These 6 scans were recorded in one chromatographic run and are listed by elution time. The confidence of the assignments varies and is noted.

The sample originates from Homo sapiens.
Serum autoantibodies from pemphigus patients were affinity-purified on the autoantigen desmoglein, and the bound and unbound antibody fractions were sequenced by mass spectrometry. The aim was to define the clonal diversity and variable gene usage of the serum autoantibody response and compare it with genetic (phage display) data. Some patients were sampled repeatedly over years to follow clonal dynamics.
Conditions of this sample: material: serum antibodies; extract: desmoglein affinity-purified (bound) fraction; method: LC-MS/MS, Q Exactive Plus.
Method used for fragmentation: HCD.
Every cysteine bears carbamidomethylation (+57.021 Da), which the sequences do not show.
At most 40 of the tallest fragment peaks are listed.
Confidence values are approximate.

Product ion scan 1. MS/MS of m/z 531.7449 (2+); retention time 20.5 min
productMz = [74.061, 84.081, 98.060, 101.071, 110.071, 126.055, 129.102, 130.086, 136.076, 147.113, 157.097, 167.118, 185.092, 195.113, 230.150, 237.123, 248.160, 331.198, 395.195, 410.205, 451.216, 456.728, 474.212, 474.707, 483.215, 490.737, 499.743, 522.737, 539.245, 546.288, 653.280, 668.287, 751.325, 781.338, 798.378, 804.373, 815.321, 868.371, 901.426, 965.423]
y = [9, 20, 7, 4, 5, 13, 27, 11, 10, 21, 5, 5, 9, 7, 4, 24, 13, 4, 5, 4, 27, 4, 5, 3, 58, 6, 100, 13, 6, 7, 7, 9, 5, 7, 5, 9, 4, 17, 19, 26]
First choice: PPSQEEM[Oxidation]TK (99%)
Protein: Immunoglobulin heavy constant gamma 4 (IGHG4, P01861)
Interpreted peaks: 74.061 -> imm(T), 84.081 -> imm(K-NH3), 101.071 -> imm(Q), 129.102 -> y1-H2O, 130.086 -> y1-NH3, 147.113 -> y1, 157.097 -> int PS-CO, 167.118 -> a2, 185.092 -> int PS, 195.113 -> b2, 230.150 -> y2-H2O, 248.160 -> y2, 331.198 -> y3-CH4SO, 395.195 -> y3, 410.205 -> b4, 451.216 -> y8-CH4SO++, 474.212 -> y8-H2O++, 474.707 -> y8-NH3++, 483.215 -> y8++, 499.743 -> parent-CH4SO++, 522.737 -> parent-H2O++, 539.245 -> b5, 653.280 -> y5, 668.287 -> b6, 751.325 -> b7-CH4SO, 781.338 -> y6, 804.373 -> y7-CH4SO, 815.321 -> b7, 868.371 -> y7, 901.426 -> y8-CH4SO, 965.423 -> y8

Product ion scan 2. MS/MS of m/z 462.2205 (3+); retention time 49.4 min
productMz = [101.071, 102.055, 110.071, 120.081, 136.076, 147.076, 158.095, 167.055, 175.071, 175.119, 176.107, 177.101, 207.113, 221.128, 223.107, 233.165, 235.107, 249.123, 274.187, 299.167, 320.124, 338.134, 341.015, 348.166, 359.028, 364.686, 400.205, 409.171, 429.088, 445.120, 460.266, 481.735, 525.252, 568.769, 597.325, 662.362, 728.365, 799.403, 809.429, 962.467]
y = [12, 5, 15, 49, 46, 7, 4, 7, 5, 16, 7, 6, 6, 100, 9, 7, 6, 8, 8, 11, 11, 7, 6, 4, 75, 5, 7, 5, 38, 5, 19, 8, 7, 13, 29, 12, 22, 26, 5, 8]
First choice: TFSSYAMHWVR (99%)
Interpreted peaks: 110.071 -> imm(H), 120.081 -> imm(F), 136.076 -> imm(Y), 147.076 -> int SS-CO, 175.071 -> int SS, 175.119 -> y1, 207.113 -> int FS-CO, 221.128 -> a2, 235.107 -> int FS, 249.123 -> b2, 274.187 -> y2, 299.167 -> y4++, 320.124 -> int SSY-H2O, 338.134 -> int SSY, 364.686 -> y5++, 400.205 -> y6++, 409.171 -> int SSYA, 460.266 -> y3, 481.735 -> y7++, 525.252 -> y8++, 568.769 -> y9++, 597.325 -> y4, 728.365 -> y5, 799.403 -> y6, 962.467 -> y7

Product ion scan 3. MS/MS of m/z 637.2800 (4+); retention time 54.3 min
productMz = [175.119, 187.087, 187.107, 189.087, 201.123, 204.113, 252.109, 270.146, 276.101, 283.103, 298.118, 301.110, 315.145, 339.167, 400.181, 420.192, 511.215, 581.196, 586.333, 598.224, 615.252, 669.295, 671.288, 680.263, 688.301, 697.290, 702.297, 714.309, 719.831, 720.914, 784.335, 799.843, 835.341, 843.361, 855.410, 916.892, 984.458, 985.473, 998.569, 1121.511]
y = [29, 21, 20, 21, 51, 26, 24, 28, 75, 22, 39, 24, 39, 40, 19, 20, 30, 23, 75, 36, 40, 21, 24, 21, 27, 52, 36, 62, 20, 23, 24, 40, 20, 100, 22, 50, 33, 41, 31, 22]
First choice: WQQGN[Deamidated]VFSCSVMHEALHNHYT (50%); else WQQ[Deamidated]GNVFSCSVMHEALHNHYT (45%)
Interpreted peaks, taking the likeliest candidate: 187.107 -> int SV, 252.109 -> int HN, 298.118 -> b2-NH3, 315.145 -> b2, 400.181 -> int QGN[Deamidated]V, 420.192 -> y3, 598.224 -> b5-NH3, 615.252 -> b5, 671.288 -> y5, 697.290 -> b6-NH3, 719.831 -> y12++, 799.843 -> y13++, 843.361 -> y14++, 855.410 -> y7, 916.892 -> y15++, 984.458 -> y8, 1121.511 -> y9

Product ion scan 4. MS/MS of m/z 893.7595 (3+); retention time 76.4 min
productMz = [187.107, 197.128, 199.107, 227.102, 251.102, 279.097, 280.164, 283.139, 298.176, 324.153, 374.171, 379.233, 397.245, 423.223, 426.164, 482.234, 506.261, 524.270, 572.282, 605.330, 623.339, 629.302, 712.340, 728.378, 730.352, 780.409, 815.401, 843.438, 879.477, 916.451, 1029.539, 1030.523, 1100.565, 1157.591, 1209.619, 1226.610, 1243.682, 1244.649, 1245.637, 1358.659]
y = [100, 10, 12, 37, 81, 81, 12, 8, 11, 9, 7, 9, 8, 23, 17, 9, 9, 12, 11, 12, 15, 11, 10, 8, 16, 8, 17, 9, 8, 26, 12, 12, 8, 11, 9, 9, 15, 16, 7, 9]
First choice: DYFPEPVTVSWNSGALTSGVHTFPA (99%)
Interpreted peaks: 187.107 -> y2, 197.128 -> int PV, 199.107 -> int PE-CO, 227.102 -> int PE, 251.102 -> a2, 279.097 -> b2, 280.164 -> int PVT-H2O, 298.176 -> int PVT, 324.153 -> int PEP, 374.171 -> int FPE, 397.245 -> int PVTV, 423.223 -> int PEPV, 426.164 -> b3, 506.261 -> y10-H2O++, 524.270 -> int PEPVT, 572.282 -> y5, 623.339 -> int PEPVTV, 728.378 -> y7, 815.401 -> y8, 916.451 -> y9, 1029.539 -> y10, 1100.565 -> y11, 1157.591 -> y12, 1226.610 -> y13-H2O, 1358.659 -> y14

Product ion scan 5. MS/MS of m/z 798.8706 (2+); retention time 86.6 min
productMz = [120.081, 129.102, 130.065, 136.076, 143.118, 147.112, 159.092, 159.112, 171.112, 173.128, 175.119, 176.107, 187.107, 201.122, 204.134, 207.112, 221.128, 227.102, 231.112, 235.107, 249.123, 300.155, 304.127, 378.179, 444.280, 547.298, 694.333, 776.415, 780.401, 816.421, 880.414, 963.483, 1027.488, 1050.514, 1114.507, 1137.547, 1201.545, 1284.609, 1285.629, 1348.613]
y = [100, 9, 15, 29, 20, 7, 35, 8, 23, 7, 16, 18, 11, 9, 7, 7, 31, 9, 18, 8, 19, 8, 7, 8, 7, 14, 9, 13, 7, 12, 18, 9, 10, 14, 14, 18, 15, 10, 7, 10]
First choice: FTFSSYWMSWVR (99%)
Protein: Immunoglobulin heavy variable 3-7 (IGHV3-7, P01780)
Interpreted peaks: 120.081 -> imm(F), 136.076 -> imm(Y), 159.092 -> imm(W), 175.119 -> y1, 207.112 -> int FS-CO, 221.128 -> a2, 231.112 -> b2-H2O, 235.107 -> int FS, 249.123 -> b2, 378.179 -> b3-H2O, 547.298 -> y4, 1027.488 -> y7, 1114.507 -> y8, 1201.545 -> y9, 1348.613 -> y10

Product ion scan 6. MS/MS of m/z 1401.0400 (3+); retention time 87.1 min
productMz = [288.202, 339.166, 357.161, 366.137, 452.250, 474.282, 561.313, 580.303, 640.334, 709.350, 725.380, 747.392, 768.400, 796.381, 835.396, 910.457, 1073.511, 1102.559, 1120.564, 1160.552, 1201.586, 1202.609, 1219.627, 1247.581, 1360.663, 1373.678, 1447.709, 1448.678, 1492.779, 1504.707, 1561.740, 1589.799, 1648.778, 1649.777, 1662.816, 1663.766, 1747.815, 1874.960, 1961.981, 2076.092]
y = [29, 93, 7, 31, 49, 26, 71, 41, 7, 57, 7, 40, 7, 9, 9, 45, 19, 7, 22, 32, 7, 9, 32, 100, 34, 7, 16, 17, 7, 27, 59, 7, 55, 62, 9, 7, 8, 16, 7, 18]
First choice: QVQLQESGPGLVKPSETLSLTCTVSGGSISSYYWSWIR (90%)
Protein: Immunoglobulin heavy variable 4-59 (IGHV4-59, P01825)
Interpreted peaks: 288.202 -> y2, 339.166 -> b3-NH3, 452.250 -> b4-NH3, 474.282 -> y3, 561.313 -> y4, 580.303 -> b5-NH3, 709.350 -> b6-NH3, 747.392 -> y5, 796.381 -> b7-NH3, 910.457 -> y6, 1073.511 -> y7, 1120.564 -> b11-NH3, 1160.552 -> y8, 1219.627 -> b12-NH3, 1247.581 -> y9, 1360.663 -> y10, 1447.709 -> y11, 1504.707 -> y12, 1561.740 -> y13, 1648.778 -> y14, 1649.777 -> y14 M+1, 1874.960 -> b18-NH3